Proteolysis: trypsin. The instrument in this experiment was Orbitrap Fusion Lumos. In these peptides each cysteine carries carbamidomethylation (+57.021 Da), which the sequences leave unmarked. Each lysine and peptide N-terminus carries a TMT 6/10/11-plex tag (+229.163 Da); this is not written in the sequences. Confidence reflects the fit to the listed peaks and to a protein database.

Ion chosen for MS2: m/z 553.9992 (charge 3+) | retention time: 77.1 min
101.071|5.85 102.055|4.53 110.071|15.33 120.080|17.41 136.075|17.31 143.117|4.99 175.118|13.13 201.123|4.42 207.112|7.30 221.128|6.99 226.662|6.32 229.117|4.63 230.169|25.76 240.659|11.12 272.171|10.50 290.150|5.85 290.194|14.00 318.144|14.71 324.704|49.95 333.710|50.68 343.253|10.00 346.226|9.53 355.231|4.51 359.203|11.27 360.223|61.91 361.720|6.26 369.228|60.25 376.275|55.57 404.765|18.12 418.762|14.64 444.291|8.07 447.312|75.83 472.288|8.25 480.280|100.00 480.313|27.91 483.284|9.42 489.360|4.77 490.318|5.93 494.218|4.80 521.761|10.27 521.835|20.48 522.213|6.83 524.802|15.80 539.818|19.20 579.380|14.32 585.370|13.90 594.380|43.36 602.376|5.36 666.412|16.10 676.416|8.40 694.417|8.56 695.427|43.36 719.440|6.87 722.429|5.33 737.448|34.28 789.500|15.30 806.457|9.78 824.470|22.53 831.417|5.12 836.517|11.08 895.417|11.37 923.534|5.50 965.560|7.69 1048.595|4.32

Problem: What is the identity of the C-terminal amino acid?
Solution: K (lysine).

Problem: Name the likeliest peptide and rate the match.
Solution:
1. LHVSAVETFAK: 99%

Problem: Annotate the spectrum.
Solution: immonium E = 102.055 | immonium H = 110.071 | immonium F = 120.080 | internal VE-CO = 201.123 | internal VE = 229.117 | whole tag = 230.169 | b2^2 = 240.659 | b3^2 = 290.194 | b4-H2O^2 = 324.704 | b4^2 = 333.710 | b1 = 343.253 | b5-H2O^2 = 360.223 | b5^2 = 369.228 | y1 = 376.275 | b6^2 = 418.762 | y2 = 447.312 | b2 = 480.313 | b7^2 = 483.284 | b8-H2O^2 = 524.802 | b3 = 579.380 | y3 = 594.380 | b4 = 666.412 | y4 = 695.427 | b5-H2O = 719.440 | b5 = 737.448 | y5-H2O = 806.457 | y5 = 824.470 | b6 = 836.517 | y6 = 923.534 | b7 = 965.560 | b8-H2O = 1048.595

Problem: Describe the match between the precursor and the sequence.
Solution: The deviation from the calculated m/z of 553.9993 is -0.2 ppm.

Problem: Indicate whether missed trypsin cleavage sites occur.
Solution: No, none.

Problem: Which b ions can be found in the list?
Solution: b1, b2, b3, b4, b5, b6 and b7.